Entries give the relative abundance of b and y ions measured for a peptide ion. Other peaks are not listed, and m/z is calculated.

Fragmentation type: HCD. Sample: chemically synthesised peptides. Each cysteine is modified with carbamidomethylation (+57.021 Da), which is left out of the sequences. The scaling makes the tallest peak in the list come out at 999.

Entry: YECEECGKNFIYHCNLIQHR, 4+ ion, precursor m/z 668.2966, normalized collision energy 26
mz=793.358 int=999 "y18 3+"
mz=293.113 int=384 "b2"
mz=836.372 int=264 "y19 3+"
mz=740.014 int=119 "y17 3+"
mz=620.804 int=78 "y9 2+"
mz=440.236 int=68 "y3"
mz=539.272 int=68 "y8 2+"
mz=807.902 int=67 "y12 2+"
mz=553.320 int=60 "y4"
mz=697.000 int=57 "y16 3+"
mz=653.986 int=57 "y15 3+"
mz=677.346 int=51 "y10 2+"
mz=175.119 int=42 "y1"
mz=453.144 int=42 "b3"
mz=470.743 int=39 "y7 2+"
mz=780.448 int=36 "y6"
mz=940.478 int=35 "y7"
mz=750.880 int=33 "y11 2+"
mz=312.178 int=23 "y2"
mz=900.460 int=19 "y14 2+"
mz=666.405 int=18 "y5"
mz=1044.996 int=17 "y16 2+"
mz=600.642 int=17 "y14 3+"
mz=980.475 int=16 "y15 2+"
mz=1077.537 int=11 "y8"
mz=582.186 int=10 "b4"
mz=1002.887 int=8 "b15 2+"
mz=871.949 int=8 "y13 2+"
mz=711.229 int=8 "b5"
mz=1240.600 int=8 "y9"
mz=1109.518 int=7 "y17 2+"
mz=706.622 int=7 "b16 3+"
mz=1059.429 int=7 "b16 2+"
mz=538.937 int=7 "y12 3+"
mz=585.713 int=6 "b9 2+"
mz=577.569 int=5 "b13 3+"
mz=528.692 int=5 "b8 2+"
mz=390.727 int=4 "y6 2+"
mz=581.635 int=4 "y13 3+"

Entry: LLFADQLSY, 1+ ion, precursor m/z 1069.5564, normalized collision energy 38
mz=227.175 int=999 "b2"
mz=374.244 int=294 "b3"
mz=269.113 int=106 "y2"
mz=445.281 int=76 "b4"
mz=560.308 int=70 "b5"
mz=182.081 int=66 "y1"
mz=688.366 int=29 "b6"

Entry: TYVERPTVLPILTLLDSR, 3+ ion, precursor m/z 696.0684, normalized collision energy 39
mz=262.151 int=999 "y2"
mz=817.478 int=474 "y7"
mz=704.394 int=444 "y6"
mz=946.499 int=412 "b8"
mz=1059.583 int=407 "b9"
mz=1027.615 int=382 "y9"
mz=175.119 int=360 "y1"
mz=490.262 int=248 "y4"
mz=603.346 int=182 "y5"
mz=265.118 int=167 "b2"
mz=930.562 int=159 "y8"
mz=377.178 int=143 "y3"
mz=847.431 int=119 "b7"
mz=649.330 int=98 "b5"
mz=911.543 int=95 "y16 2+"
mz=1269.720 int=66 "b11"
mz=530.295 int=66 "b9 2+"
mz=473.753 int=50 "b8 2+"
mz=364.187 int=43 "b3"
mz=424.219 int=42 "b7 2+"

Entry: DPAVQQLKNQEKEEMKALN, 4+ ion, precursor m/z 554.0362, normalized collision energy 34
mz=133.061 int=999 "y1"
mz=284.124 int=441 "b3"
mz=213.087 int=430 "b2"
mz=667.686 int=426 "y17 3+"
mz=644.007 int=257 "y16 3+"
mz=610.984 int=179 "y15 3+"
mz=731.372 int=169 "y12 2+"
mz=246.145 int=164 "y2"
mz=667.324 int=123 "y11 2+"
mz=576.317 int=117 "y5"
mz=834.403 int=112 "y7"
mz=705.360 int=102 "y6"
mz=440.748 int=98 "b8 2+"
mz=383.193 int=79 "b4"
mz=445.277 int=79 "y4"
mz=481.752 int=77 "y8 2+"
mz=787.914 int=72 "y13 2+"
mz=851.943 int=63 "y14 2+"
mz=700.037 int=61 "y18 3+"
mz=546.274 int=58 "y9 2+"
mz=880.489 int=53 "b8"
mz=511.251 int=48 "b5"
mz=568.298 int=44 "y14 3+"
mz=694.361 int=40 "b18 3+"
mz=915.973 int=39 "y15 2+"
mz=962.498 int=36 "y8"
mz=317.182 int=30 "y3"
mz=752.394 int=29 "b7"
mz=610.303 int=26 "y10 2+"
mz=497.769 int=24 "b9 2+"
mz=487.917 int=20 "y12 3+"
mz=632.988 int=19 "b16 3+"
mz=561.799 int=15 "b10 2+"

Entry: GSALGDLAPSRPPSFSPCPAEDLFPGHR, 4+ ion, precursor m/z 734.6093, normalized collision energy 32
mz=1138.564 int=999 "y10"
mz=466.252 int=937 "y4"
mz=1126.039 int=576 "y20 2+"
mz=569.786 int=570 "y10 2+"
mz=613.320 int=397 "y5"
mz=841.432 int=371 "y7"
mz=970.474 int=364 "y8"
mz=698.327 int=347 "y12 2+"
mz=726.405 int=310 "y6"
mz=216.098 int=268 "b3"
mz=614.314 int=205 "b7"
mz=329.182 int=189 "b4"
mz=1041.511 int=177 "y9"
mz=751.029 int=163 "y20 3+"
mz=175.119 int=144 "y1"
mz=1161.558 int=135 "y21 2+"
mz=1162.055 int=115 "b23 2+"
mz=685.352 int=111 "b8"
mz=955.946 int=109 "y17 2+"
mz=233.630 int=104 "y4 2+"
mz=1395.647 int=103 "y12"
mz=741.843 int=96 "y13 2+"
mz=1298.595 int=94 "y11"
mz=369.199 int=78 "y3"
mz=501.230 int=74 "b6"
mz=774.708 int=70 "y21 3+"
mz=649.801 int=55 "y11 2+"
mz=386.203 int=51 "b5"
mz=145.061 int=49 "b2"
mz=1077.513 int=36 "y19 2+"
mz=812.402 int=34 "y22 3+"
mz=307.164 int=31 "y5 2+"
mz=1025.537 int=22 "b11"
mz=907.420 int=21 "y16 2+"
mz=907.446 int=21 "y25 3+"
mz=1235.589 int=16 "b24 2+"
mz=819.418 int=14 "b17 2+"

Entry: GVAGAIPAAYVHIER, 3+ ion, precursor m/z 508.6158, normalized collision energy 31
mz=528.285 int=999 "y9 2+"
mz=1055.563 int=664 "y9"
mz=157.097 int=341 "b2"
mz=887.473 int=221 "y7"
mz=554.301 int=205 "b12 2+"
mz=554.305 int=205 "y4"
mz=958.510 int=168 "y8"
mz=653.373 int=153 "y5"
mz=816.436 int=152 "y6"
mz=444.240 int=103 "y7 2+"
mz=479.759 int=85 "y8 2+"
mz=356.193 int=58 "b5"
mz=228.134 int=57 "b3"
mz=584.827 int=56 "y10 2+"
mz=417.246 int=53 "y3"
mz=175.119 int=42 "y1"
mz=304.162 int=32 "y2"
mz=285.156 int=25 "b4"
mz=408.722 int=24 "y6 2+"
mz=277.656 int=22 "y4 2+"
mz=469.277 int=15 "b6"
mz=327.190 int=14 "y5 2+"
mz=648.857 int=7 "y12 2+"
mz=1168.647 int=4 "y10"
mz=684.375 int=4 "y13 2+"

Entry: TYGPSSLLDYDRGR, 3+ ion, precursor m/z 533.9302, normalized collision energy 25
mz=668.336 int=999 "y12 2+"
mz=639.826 int=130 "y11 2+"
mz=265.118 int=89 "b2"
mz=749.868 int=42 "y13 2+"
mz=591.299 int=26 "y10 2+"
mz=322.140 int=26 "b3"
mz=547.783 int=13 "y9 2+"
mz=388.242 int=12 "y3"
mz=666.332 int=11 "y5"
mz=333.670 int=7 "y5 2+"
mz=504.267 int=7 "y8 2+"
mz=447.725 int=5 "y7 2+"
mz=194.624 int=2 "y3 2+"
mz=232.140 int=1 "y2"

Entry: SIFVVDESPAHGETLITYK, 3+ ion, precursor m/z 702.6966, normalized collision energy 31
mz=830.415 int=999 "y15 2+"
mz=780.881 int=628 "y14 2+"
mz=201.123 int=505 "b2"
mz=411.224 int=412 "y3"
mz=310.176 int=411 "y2"
mz=615.330 int=344 "y11 2+"
mz=348.192 int=339 "b3"
mz=147.113 int=337 "y1"
mz=658.846 int=308 "y12 2+"
mz=879.949 int=281 "y16 2+"
mz=924.504 int=253 "y8"
mz=723.367 int=250 "y13 2+"
mz=1229.652 int=225 "y11"
mz=953.483 int=200 "y17 2+"
mz=447.260 int=195 "b4"
mz=531.285 int=117 "y9 2+"
mz=524.308 int=116 "y4"
mz=1061.563 int=106 "y9"
mz=738.440 int=57 "y6"
mz=790.398 int=46 "b7"

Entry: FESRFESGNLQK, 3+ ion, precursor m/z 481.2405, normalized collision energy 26
mz=583.302 int=999 "y10 2+"
mz=647.823 int=600 "y11 2+"
mz=147.113 int=139 "y1"
mz=277.118 int=116 "b2"
mz=646.352 int=68 "y6"
mz=520.251 int=41 "b4"
mz=275.171 int=34 "y2"
mz=398.685 int=31 "b6 2+"
mz=796.362 int=30 "b6"
mz=527.733 int=26 "b9 2+"
mz=323.680 int=18 "y6 2+"
mz=442.201 int=15 "b7 2+"

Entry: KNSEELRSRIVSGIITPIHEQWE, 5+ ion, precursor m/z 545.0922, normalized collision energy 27
mz=148.060 int=999 "y1"
mz=595.339 int=179 "b16 3+"
mz=523.962 int=164 "b14 3+"
mz=561.656 int=159 "b15 3+"
mz=785.439 int=103 "b14 2+"
mz=754.085 int=82 "b20 3+"
mz=796.771 int=82 "b21 3+"
mz=841.981 int=61 "b15 2+"
mz=334.140 int=58 "y2"
mz=467.260 int=22 "b12 3+"

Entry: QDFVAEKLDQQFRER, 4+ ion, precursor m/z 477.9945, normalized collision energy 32
mz=546.283 int=999 "y8 2+"
mz=473.916 int=712 "y11 3+"
mz=610.331 int=652 "y9 2+"
mz=710.371 int=629 "y11 2+"
mz=432.228 int=583 "y6 2+"
mz=489.741 int=556 "y7 2+"
mz=674.852 int=363 "y10 2+"
mz=506.939 int=290 "y12 3+"
mz=407.223 int=173 "y9 3+"
mz=175.119 int=155 "y1"
mz=759.905 int=88 "y12 2+"
mz=450.237 int=74 "y10 3+"
mz=555.962 int=68 "y13 3+"
mz=244.093 int=57 "b2"
mz=594.304 int=57 "y14 3+"
mz=304.162 int=37 "y2"
mz=391.161 int=27 "b3"
mz=863.448 int=22 "y6"
mz=368.198 int=18 "y5 2+"
mz=978.475 int=10 "y7"
mz=607.331 int=8 "y4"
mz=578.953 int=8 "b14 3+"
mz=803.405 int=7 "b13 2+"
mz=460.263 int=7 "y3"
mz=561.267 int=6 "b5"

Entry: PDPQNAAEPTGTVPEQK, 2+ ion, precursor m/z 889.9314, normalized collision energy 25
mz=783.892 int=999 "y15 2+"
mz=956.505 int=714 "y9"
mz=501.267 int=620 "y4"
mz=823.358 int=297 "b8"
mz=1156.584 int=196 "y11"
mz=1085.547 int=190 "y10"
mz=1278.596 int=137 "b13"
mz=1341.664 int=110 "y13"
mz=600.335 int=91 "y5"
mz=694.315 int=89 "b7"
mz=623.278 int=79 "b6"
mz=552.241 int=66 "b5"
mz=841.405 int=65 "y16 2+"

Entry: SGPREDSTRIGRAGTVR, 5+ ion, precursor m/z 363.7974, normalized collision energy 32
mz=525.289 int=999 "y14 3+"
mz=175.119 int=785 "y1"
mz=145.061 int=276 "b2"
mz=473.255 int=227 "y13 3+"
mz=391.899 int=151 "y11 3+"
mz=432.257 int=126 "y4"
mz=430.241 int=117 "y12 3+"
mz=330.201 int=101 "y6 2+"
mz=329.205 int=91 "y9 3+"
mz=358.712 int=63 "y7 2+"
mz=493.304 int=54 "y9 2+"
mz=557.640 int=28 "y15 3+"
mz=709.379 int=27 "y13 2+"
mz=692.358 int=26 "b13 2+"
mz=659.395 int=21 "y6"
mz=362.888 int=16 "y10 3+"
mz=242.114 int=8 "b3"